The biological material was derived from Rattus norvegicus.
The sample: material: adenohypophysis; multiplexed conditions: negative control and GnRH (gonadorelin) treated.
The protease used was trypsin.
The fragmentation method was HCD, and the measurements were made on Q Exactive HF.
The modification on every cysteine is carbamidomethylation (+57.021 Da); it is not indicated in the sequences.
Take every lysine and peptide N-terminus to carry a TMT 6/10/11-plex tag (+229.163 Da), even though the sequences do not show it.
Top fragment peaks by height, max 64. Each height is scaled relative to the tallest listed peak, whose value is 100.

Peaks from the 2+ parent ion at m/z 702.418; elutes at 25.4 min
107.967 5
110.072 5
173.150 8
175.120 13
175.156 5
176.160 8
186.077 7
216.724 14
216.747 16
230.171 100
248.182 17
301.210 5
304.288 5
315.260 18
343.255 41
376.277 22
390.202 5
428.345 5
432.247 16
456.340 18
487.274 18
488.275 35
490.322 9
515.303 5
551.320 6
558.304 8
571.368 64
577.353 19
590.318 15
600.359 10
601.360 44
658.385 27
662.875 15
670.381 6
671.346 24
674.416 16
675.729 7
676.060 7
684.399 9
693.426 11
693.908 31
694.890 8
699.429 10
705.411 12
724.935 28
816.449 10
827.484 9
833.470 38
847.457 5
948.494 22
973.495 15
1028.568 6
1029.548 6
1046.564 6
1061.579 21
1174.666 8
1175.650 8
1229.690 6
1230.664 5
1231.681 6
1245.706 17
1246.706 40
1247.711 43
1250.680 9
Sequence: LIDQQSNK
Confidence in the match: 0.99
Elemental formula: C55[13C]8H108N14[15N]2O19; Calculated mass: 1402.8186 Da; Share of listed intensity explained: 43%; Cleavages seen: 7 of 7; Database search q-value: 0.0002; Taxon: Rattus norvegicus; Order taken from the database: none
Fragment matches:
230.171,intact tag
315.260,a(1)
343.255,b(1)
376.277,y(1)
428.345,a(2)
456.340,b(2)
490.322,y(2)
571.368,b(3)
577.353,y(3)
693.908,prec-NH3 2+
699.429,b(4)
705.411,y(4)
816.449,y(5)-NH3
827.484,b(5)
833.470,y(5)
948.494,y(6)
1028.568,b(7)
1061.579,y(7)